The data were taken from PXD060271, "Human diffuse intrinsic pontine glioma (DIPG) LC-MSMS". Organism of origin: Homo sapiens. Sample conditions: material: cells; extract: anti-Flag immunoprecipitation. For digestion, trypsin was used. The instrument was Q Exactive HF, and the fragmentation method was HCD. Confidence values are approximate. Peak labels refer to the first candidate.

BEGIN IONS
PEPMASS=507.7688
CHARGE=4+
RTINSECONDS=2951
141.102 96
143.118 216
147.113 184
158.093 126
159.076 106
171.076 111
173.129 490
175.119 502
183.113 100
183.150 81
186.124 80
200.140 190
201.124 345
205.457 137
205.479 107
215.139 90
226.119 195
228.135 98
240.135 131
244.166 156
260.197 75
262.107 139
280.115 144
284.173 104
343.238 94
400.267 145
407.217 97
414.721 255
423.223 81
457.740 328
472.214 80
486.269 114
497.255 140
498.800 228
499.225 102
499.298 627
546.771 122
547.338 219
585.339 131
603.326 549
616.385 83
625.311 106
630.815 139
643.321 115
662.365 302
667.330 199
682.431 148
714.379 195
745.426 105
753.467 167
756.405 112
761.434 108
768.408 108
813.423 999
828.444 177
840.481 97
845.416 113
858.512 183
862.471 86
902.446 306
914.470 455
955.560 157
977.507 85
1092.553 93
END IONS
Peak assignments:
175.119 → y(1)
400.267 → y(3)
547.338 → y(4)
662.365 → y(5)
761.434 → y(6)
862.471 → y(7)
977.507 → y(8)
546.771 → y(9)^2+
630.815 → y(11)^2+
186.124 → b(2)
158.093 → y(1)-NH3
625.311 → b(12)-H2O^2+
Proposed peptide: GKKPIEDPAN(deam)DTVDFPKR
Estimated probability: 0.98
Mods: deamidation on N10 | Elemental formula: C89H142N24O30 | Precursor error: +6.8 ppm | Backbone bonds with an ion: 10 of 17 | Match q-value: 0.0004 | From protein: Catenin delta-1 (CTNND1, O60716) | Residues: 632-649 | Neutral mass: 2027.046 Da | Stretches of unproven order: G1-K2, K3-D7, P8-A9, P16-K17